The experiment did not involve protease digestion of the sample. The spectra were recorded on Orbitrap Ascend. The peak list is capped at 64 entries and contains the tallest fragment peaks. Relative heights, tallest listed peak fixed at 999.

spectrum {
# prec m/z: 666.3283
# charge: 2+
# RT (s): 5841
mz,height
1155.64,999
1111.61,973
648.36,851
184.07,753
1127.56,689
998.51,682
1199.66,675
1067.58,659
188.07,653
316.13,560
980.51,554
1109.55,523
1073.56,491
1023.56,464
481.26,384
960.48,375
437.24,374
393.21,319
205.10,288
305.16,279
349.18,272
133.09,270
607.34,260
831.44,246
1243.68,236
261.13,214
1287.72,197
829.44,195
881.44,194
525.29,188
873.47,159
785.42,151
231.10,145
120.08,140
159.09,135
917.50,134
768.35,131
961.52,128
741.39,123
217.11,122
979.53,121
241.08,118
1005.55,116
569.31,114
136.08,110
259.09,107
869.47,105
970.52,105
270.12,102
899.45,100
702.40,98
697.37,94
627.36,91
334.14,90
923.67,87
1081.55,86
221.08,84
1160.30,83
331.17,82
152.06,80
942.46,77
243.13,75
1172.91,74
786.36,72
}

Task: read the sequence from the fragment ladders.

The precursor at m/z 666.3283, charge 2+, has a neutral mass of 1330.642 Da.

Starting from water plus a proton (19.018), the y series reads from the C-terminus:
y1 205.10: +186.08 = W
y2 334.14: +129.04 = E
y(n) 702.40: +368.26 = residues left unassigned
y(n) 831.44: +129.04 = E
y(n) 960.48: +129.04 = E
y(n) 1073.56: +113.08 = L/I
Gap between the last y ion and the whole peptide (MH+): 258.09 = perhaps E + E

b series, read from the N-terminus, beginning at a proton (1.007):
b2 259.09: +258.08 = perhaps E + E
b(n) 786.36: +527.27 = residues left unassigned
b(n) 899.45: +113.09 = L/I
b(n) 998.51: +99.06 = V
b(n) 1127.56: +129.05 = E
Subtract the last b ion from the whole peptide (MH+, less water): 186.08 = W

Across the two ladders, b 786.36 to the complement of y 702.40: 156.10 = R

These steps get as far as [gap 258.08]LEERLVEW, leaving the gaps open. Each L may be isoleucine.

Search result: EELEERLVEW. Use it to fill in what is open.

EE accounts for the 258.08 gap (calc. 258.085).
Peptide mass: 1330.640 Da (calculated).

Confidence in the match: 99%
Peak annotations:
* 159.09 = W immonium
* 205.10 = y1
* 231.10 = a2
* 241.08 = b2-H2O
* 259.09 = b2
* 316.13 = y2-H2O
* 334.14 = y2
* 702.40 = y5
* 768.35 = b6-H2O
* 786.36 = b6
* 831.44 = y6
* 881.44 = b7-H2O
* 899.45 = b7
* 942.46 = y7-H2O
* 960.48 = y7
* 970.52 = a8
* 980.51 = b8-H2O
* 998.51 = b8
* 1073.56 = y8
* 1109.55 = b9-H2O
* 1127.56 = b9